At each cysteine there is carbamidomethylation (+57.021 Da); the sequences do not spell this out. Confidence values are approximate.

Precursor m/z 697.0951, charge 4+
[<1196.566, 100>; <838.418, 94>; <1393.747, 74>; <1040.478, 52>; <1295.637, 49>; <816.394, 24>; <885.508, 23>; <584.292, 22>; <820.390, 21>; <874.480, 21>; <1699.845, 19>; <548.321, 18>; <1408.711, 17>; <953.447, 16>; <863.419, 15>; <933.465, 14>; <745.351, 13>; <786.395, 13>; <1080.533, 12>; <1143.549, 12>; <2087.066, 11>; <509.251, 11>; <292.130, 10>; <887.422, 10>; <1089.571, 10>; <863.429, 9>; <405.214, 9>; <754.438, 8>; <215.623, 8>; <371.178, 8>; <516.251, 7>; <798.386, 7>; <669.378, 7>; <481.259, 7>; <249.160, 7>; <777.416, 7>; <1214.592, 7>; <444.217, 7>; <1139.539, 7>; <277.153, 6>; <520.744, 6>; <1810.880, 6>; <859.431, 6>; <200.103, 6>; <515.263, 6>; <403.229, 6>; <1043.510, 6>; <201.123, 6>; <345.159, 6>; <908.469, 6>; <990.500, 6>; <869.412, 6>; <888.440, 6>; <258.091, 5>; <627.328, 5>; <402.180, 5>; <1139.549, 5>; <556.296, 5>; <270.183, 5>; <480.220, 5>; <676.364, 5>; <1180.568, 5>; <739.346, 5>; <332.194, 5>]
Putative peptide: ALCGLTEAAAQGAYLVGVSDPNSHAGQK [99%]
PTMs: only the fixed ones
Chemical formula: C118H189N35O41S
Calculated monoisotopic mass: 2784.3501 Da
Mass error: +0.4 ppm
Intensity explained: 59%
Organism: Danio rerio
Observed mass: 2784.351 Da
Stretches of unproven order: A1-C3, T6-E7, A10-Q11, S23-H24, G26-K28
Marked peaks:
ion	m/z
internal AQ	200.103
internal YL-CO	249.160
internal LVG	270.183
internal YL	277.153
internal GAY	292.130
y3	332.194
b3	345.159
y7 2+	371.178
b4	402.180
y4	403.229
internal GAYL	405.214
b5	515.263
y10 2+	520.744
y6	627.328
b7	745.351
y15 2+	786.395
b8-H2O	798.386
b8	816.394
y8	838.418
a9	859.431
b9-H2O	869.412
b9	887.422
y9	953.447
y10	1040.478
y11	1139.549
b12	1143.549
y12	1196.566
b13	1214.592
y13	1295.637
y14	1408.711
y17	1699.845
y18-NH3	1810.880

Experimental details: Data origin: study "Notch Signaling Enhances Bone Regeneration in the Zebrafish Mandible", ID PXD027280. Sample: Danio rerio. Experimental condition: material: regenerating mandible tissue. Proteins were subjected to digestion with trypsin. Spectra from Q Exactive HF. Fragment peaks have been charge-reduced to 1+ wherever their charge could be determined.